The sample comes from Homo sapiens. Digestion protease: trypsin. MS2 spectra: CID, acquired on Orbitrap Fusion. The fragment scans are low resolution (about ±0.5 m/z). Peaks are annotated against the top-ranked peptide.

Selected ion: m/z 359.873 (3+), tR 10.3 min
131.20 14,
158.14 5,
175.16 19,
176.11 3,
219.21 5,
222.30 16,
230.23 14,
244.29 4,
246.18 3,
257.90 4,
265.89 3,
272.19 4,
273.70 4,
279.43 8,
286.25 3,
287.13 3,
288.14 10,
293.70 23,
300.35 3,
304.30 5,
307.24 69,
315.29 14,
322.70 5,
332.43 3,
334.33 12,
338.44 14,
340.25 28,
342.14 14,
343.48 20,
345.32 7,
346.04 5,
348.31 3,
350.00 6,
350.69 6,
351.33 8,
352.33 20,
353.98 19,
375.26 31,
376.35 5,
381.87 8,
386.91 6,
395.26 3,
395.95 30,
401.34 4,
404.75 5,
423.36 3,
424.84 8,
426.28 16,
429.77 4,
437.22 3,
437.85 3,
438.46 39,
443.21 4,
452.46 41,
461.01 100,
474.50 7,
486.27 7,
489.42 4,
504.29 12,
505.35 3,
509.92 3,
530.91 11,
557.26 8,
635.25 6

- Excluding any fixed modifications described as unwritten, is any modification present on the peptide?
  Yep: a TMT 6/10/11-plex tag on the N-terminus.

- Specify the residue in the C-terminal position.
  Arginine (R).

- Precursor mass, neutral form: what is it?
  The expression (m/z − 1.00728) × 3 evaluates to 1076.597 Da.

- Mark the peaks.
  175.16,y1 +R
288.14,y2 +I
375.26,y3 +S
504.29,y4 +E
635.25,y5 +M
287.13,b1 +(tmt)-G
222.30,b2^2 +R
352.33,b4^2 +ME
395.95,b5^2 +S
452.46,b6^2 +I
426.28,b2-17
557.26,b3-17
353.98,precursor-18^3
376.35,y3 M+1
505.35,y4 M+1

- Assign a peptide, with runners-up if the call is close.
  (tmt)-GRMESIR
Probability: 99%